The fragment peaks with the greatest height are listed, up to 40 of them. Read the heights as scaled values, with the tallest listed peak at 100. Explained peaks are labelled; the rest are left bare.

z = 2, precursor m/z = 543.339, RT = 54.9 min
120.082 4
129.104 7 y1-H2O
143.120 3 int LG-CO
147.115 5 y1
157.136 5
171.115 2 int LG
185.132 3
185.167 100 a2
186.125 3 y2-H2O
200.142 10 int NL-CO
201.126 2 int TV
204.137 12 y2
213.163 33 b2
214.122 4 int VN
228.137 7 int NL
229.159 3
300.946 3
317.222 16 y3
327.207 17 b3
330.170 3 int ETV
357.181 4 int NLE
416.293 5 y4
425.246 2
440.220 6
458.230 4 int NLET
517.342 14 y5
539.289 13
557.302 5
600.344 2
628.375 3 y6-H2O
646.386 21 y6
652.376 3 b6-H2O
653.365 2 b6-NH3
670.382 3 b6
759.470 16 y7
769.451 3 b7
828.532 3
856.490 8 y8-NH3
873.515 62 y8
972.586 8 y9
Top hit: LVNLETVLGK 0.99
Formula: C49H88N12O15
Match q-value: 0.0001

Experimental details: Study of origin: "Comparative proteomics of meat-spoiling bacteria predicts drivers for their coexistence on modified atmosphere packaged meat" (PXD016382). Recorded for this sample: material: bacterial cells; medium: meat simulation medium; time: exponential growth phase. enzyme=trypsin. The spectra come from Q Exactive HF-X, and fragmentation was by HCD.